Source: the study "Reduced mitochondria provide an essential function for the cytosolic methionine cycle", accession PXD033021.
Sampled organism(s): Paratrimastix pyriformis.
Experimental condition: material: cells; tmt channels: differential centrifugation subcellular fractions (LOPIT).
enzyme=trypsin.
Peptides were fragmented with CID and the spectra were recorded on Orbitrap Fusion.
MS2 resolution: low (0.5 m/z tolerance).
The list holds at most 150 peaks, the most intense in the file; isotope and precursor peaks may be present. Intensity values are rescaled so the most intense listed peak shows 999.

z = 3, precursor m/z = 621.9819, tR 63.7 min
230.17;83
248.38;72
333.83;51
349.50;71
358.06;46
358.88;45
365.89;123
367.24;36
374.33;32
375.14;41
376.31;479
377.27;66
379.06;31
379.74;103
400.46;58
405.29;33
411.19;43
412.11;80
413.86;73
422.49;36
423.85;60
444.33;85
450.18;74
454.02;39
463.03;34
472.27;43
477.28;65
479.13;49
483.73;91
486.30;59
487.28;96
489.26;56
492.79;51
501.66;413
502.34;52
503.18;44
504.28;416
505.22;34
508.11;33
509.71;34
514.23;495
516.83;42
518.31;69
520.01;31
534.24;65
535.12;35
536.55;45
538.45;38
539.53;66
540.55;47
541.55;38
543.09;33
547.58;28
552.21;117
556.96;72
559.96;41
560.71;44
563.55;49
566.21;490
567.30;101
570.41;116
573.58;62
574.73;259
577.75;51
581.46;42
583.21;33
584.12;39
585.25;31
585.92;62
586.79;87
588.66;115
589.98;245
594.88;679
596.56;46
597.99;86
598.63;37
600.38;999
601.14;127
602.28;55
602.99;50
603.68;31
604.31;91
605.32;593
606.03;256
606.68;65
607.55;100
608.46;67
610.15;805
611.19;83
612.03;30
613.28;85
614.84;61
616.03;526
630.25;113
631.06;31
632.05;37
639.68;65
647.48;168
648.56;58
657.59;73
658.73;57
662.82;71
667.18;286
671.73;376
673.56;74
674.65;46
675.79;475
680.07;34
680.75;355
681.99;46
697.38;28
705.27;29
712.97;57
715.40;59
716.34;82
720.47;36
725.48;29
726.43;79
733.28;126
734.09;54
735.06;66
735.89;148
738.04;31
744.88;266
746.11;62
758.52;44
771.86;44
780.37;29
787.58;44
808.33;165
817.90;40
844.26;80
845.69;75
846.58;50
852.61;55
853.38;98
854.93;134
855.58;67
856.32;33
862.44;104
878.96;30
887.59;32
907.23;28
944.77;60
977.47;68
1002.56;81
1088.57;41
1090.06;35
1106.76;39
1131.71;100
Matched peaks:
- 376.31: y1
- 504.28: y2
- 605.32: y3
- 733.28: y4
- 862.44: y5
- 977.47: y6
- 675.79: y9++
- 514.23: b2
- 379.74: b4++
- 444.33: b5++
- 1002.56: b6
- 501.66: b6++
- 566.21: b7++
- 630.25: b8++
- 680.75: b9++
- 487.28: y2-NH3
- 716.34: y4-NH3
- 671.73: b9-H2O++
- 616.03: precursor-H2O+++
- 505.22: y2 13C
- 734.09: y4 13C
Suggested sequence: [TMT6plex]-M[Oxidation]HPFEDEQTQK[TMT6plex]
How sure: 0.99
Molecular formula: C75[13C]8H128N18[15N]2O26S | Error: +0.0 ppm | Intensity explained: 34% | Bond coverage: 8 of 10 | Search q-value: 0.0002 | Measured neutral mass: 1862.924 Da | Residues whose order the peaks leave open: M1-H2, P3-F4